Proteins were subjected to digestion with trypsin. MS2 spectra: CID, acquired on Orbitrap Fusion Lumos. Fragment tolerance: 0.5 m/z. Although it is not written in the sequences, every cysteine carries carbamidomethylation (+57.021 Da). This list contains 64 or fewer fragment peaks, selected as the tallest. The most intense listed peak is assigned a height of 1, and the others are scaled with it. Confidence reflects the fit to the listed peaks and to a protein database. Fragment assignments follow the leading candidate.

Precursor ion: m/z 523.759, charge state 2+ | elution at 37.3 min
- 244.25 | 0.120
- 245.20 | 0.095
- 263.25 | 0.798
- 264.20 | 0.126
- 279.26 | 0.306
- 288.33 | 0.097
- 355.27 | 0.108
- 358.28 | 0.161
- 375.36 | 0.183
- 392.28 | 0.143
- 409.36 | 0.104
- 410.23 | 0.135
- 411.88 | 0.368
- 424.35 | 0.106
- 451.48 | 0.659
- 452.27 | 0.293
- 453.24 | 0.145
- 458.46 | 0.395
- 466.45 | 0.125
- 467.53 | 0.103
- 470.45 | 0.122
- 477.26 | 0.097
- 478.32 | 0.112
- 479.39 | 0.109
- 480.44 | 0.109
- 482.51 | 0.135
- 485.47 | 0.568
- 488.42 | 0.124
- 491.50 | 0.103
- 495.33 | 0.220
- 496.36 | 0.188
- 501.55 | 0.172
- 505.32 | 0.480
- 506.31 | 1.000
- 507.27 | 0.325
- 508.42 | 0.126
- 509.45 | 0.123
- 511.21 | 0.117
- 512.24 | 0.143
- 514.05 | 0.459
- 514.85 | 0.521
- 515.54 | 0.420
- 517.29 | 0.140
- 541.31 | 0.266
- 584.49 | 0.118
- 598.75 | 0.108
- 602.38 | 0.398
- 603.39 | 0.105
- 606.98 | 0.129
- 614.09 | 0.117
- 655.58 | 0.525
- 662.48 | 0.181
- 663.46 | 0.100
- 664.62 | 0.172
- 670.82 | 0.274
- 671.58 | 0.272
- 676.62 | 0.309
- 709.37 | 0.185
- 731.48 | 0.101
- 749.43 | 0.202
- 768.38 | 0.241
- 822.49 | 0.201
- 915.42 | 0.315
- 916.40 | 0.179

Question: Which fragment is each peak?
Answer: 279.26: y2; 392.28: y3; 506.31: y4; 507.27: y4+i; 514.85: p-18(2+); 541.31: b6; 768.38: b8; 915.42: b9; 916.40: b9+i

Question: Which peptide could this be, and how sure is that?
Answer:
* EGPEGANLFI - 98%